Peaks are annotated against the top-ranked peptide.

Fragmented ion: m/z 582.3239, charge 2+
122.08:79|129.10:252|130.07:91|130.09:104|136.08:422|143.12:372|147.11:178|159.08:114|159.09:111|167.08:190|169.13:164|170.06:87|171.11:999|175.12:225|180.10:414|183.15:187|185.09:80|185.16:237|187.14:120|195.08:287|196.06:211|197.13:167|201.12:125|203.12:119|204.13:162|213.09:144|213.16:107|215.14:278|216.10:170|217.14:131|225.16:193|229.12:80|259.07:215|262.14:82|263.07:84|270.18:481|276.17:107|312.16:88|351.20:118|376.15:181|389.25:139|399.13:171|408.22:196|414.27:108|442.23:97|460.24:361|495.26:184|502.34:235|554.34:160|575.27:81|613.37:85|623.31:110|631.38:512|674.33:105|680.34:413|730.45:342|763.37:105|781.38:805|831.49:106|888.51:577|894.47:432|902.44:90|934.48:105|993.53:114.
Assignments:
| m/z | ion |
|---|---|
| 129.10 | y1-H2O |
| 130.09 | y1-NH3 |
| 143.12 | a2 |
| 147.11 | y1 |
| 171.11 | b2 |
| 204.13 | y2 |
| 270.18 | b3 |
| 351.20 | y3 |
| 408.22 | y4 |
| 495.26 | y5 |
| 623.31 | y7 |
| 680.34 | y8 |
| 763.37 | y9-H2O |
| 781.38 | y9 |
| 894.47 | y10 |
| 993.53 | y11 |
Rank 1: VAVITGGASGFGK
Reliability: confident
Runners-up: none close
Modified residues: none; Backbone bonds with an ion: 10 of 12; Organism: Cupriavidus metallidurans; Measured neutral mass: 1162.633 Da
Probable second peptide in the scan: EM[Oxidation]GTVELLTR (2+), giving y1 175.12, y2 276.17, y4 502.34, y5 631.38, y6 730.45, y7 831.49, y8 888.51

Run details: The sample analysed here came from Cupriavidus metallidurans CH34. Sample details: medium: Tris-buffered mineral salt medium with sodium gluconate. The protease used was trypsin. Instrument: Orbitrap Exploris 480, HCD.